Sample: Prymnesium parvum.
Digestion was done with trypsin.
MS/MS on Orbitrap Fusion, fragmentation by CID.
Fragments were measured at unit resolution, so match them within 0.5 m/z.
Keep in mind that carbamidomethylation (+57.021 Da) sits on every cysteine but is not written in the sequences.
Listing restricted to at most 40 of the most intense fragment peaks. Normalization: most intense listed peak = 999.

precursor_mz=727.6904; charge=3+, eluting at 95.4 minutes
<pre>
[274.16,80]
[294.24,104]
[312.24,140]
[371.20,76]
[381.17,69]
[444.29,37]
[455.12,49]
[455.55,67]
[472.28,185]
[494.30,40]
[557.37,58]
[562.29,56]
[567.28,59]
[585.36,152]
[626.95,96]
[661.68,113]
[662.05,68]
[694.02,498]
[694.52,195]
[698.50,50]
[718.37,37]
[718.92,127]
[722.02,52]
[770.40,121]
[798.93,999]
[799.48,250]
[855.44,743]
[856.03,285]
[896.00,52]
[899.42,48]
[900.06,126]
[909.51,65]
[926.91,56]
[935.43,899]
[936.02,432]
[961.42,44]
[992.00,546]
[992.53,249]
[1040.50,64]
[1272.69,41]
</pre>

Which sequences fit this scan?
TPLCIGSAEEVDRFNTMLK [99%]

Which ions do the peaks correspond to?
y7 = 909.51; y9(2+) = 562.29; y10(2+) = 626.95; y13(2+) = 770.40; y14(2+) = 798.93; y15(2+) = 855.44; y16(2+) = 935.43; y17(2+) = 992.00; y17(3+) = 661.68; y18(3+) = 694.02; b3 = 312.24; b4 = 472.28; b5 = 585.36; b12 = 1272.69; b16(2+) = 896.00; b17(2+) = 961.42; b3-H2O = 294.24; b5-H2O = 567.28; a4 = 444.29; a5 = 557.37; parent-H2O(3+) = 722.02

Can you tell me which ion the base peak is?
m/z 798.93, ion y14(2+), the last 14 residues (GSAEEVDRFNTMLK), charge 2+.